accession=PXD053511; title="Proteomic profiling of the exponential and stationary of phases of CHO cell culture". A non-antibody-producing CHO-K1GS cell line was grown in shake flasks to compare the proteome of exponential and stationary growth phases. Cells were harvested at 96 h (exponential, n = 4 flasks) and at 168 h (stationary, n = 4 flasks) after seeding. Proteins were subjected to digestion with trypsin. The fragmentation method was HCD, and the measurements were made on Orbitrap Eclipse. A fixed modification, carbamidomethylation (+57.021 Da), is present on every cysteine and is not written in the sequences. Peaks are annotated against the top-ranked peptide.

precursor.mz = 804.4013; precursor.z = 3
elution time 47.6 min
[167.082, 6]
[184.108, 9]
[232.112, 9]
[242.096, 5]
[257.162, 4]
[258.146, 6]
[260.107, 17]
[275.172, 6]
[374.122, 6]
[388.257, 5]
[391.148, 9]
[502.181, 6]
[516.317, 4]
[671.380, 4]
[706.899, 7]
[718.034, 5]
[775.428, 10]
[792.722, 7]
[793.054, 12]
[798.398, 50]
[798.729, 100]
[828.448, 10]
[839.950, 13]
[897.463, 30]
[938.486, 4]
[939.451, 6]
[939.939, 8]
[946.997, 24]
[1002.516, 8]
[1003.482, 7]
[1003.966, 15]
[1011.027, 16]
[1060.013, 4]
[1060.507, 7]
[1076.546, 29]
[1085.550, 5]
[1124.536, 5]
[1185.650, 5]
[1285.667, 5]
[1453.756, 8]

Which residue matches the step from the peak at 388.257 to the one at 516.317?
The two peaks differ by 128.060; this matches glutamine (Q), residue mass 128.059.

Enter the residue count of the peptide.
It has 20 residues.

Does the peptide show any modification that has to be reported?
Nope.

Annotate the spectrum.
275.172 -> y2, 388.257 -> y3, 516.317 -> y4, 1185.650 -> y10, 671.380 -> y11^2, 706.899 -> y12^2, 775.428 -> y13^2, 839.950 -> y14^2, 897.463 -> y15^2, 946.997 -> y16^2, 1011.027 -> y17^2, 1076.546 -> y18^2, 718.034 -> y18^3, 260.107 -> b2, 391.148 -> b3, 257.162 -> y2-H2O, 258.146 -> y2-NH3, 938.486 -> y16-NH3^2, 1002.516 -> y17-NH3^2, 242.096 -> b2-H2O, 374.122 -> b3-NH3, 502.181 -> b4-NH3, 939.939 -> b16-NH3^2, 1003.966 -> b17-NH3^2, 1060.013 -> b18-H2O^2, 1060.507 -> b18-NH3^2, 1124.536 -> b19-NH3^2, 232.112 -> a2, 798.398 -> prec-H2O^3, 798.729 -> prec-NH3^3

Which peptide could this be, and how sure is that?
QMMQVDEHARPQTTLEQLQK
Confidence in the match: 0.99